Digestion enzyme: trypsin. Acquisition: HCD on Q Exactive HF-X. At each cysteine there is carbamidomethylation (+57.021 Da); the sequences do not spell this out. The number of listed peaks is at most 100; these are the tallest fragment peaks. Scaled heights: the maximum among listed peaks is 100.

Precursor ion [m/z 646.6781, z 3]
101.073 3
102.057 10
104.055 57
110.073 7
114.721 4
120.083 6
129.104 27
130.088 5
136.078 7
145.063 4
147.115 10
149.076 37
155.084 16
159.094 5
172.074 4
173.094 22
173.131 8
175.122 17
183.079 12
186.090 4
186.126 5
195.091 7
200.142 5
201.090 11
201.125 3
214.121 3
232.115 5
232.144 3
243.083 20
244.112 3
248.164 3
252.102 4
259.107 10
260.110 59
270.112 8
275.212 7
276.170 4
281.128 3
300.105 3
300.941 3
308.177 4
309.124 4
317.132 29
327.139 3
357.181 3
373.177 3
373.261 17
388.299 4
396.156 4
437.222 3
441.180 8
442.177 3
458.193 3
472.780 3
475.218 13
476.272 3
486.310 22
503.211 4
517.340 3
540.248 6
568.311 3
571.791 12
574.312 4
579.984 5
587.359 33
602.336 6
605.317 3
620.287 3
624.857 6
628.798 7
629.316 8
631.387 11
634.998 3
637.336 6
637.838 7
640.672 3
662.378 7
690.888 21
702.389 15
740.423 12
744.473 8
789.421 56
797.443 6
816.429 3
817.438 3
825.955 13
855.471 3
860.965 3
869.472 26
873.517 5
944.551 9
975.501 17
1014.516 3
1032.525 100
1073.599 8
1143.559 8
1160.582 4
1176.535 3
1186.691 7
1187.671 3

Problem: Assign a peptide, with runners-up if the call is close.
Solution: EASGNVGHLEAEINELKK, probability 99%

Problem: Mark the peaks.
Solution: 102.057: a1; 110.073: imm. H; 129.104: y1-18; 130.088: y1-17; 147.115: y1; 173.094: a2; 183.079: b2-18; 201.090: b2; 259.107: int SGN; 270.112: b3-18; 275.212: y2; 308.177: int GHL; 327.139: b4-18; 357.181: int EIN; 388.299: y3; 437.222: int GHLE; 441.180: b5-18; 472.780: y8(2+); 517.340: y4; 540.248: b6-18; 579.984: y16(3+); 631.387: y5; 640.672: p-18(3+); 662.378: y11(2+); 690.888: y12(2+); 740.423: y13(2+); 744.473: y6; 797.443: y14(2+); 817.438: y15-17(2+); 825.955: y15(2+); 860.965: y16-17(2+); 869.472: y16(2+); 873.517: y7; 944.551: y8; 1073.599: y9; 1176.535: b12-18; 1186.691: y10